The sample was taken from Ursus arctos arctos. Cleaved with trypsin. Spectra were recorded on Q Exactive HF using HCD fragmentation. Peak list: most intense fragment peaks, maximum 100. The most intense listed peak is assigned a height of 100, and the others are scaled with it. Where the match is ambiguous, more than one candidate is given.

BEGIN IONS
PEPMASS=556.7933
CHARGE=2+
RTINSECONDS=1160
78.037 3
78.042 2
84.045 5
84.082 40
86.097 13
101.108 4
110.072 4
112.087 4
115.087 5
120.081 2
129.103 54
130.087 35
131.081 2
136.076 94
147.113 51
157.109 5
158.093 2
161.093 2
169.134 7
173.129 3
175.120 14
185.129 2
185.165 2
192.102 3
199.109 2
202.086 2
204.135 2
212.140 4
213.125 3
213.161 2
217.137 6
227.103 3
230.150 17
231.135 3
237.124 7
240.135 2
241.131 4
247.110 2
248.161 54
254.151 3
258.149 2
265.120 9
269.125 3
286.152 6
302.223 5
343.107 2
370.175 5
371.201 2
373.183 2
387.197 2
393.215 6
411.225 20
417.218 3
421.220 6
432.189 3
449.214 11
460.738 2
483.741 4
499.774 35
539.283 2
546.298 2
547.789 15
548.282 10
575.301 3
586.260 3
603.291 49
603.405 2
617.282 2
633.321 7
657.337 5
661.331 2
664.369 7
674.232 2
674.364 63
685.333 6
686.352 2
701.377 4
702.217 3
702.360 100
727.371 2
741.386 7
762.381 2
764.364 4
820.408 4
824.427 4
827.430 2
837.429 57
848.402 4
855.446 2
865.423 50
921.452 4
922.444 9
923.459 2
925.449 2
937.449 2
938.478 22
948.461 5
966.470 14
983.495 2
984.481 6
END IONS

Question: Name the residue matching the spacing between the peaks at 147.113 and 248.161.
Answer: The interval measures 101.048 and matches threonine (T), residue mass 101.048.

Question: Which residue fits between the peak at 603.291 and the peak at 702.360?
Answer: The interval measures 99.069 and matches valine (V), residue mass 99.068.

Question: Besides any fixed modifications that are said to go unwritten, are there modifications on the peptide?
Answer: Nope.

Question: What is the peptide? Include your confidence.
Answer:
  REYPGVYTK, probability 0.99

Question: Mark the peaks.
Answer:
147.113: y1
248.161: y2
411.225: y3
664.369: y6
827.430: y7
286.152: b2
449.214: b3
603.291: b5
702.360: b6
865.423: b7
966.470: b8
483.741: b8++
129.103: y1-H2O
130.087: y1-NH3
230.150: y2-H2O
231.135: y2-NH3
393.215: y3-H2O
269.125: b2-NH3
432.189: b3-NH3
586.260: b5-NH3
685.333: b6-NH3
848.402: b7-NH3
948.461: b8-H2O
421.220: a3
674.364: a6
837.429: a7
938.478: a8
547.789: precursor-H2O++
548.282: precursor-NH3++
237.124: internal-YT-CO
247.110: internal-YT-H2O
254.151: internal-PGV
265.120: internal-YT
417.218: internal-YPGV
84.045: immonium E-H2O
84.082: immonium K-NH3
101.108: immonium K
112.087: immonium R-NH3
136.076: immonium Y

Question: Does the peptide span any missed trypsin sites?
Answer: The number of missed sites is 1: after R1.

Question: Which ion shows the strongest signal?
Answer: The peak at m/z 702.360 is b6: the first 6 residues (REYPGV), charge 1+.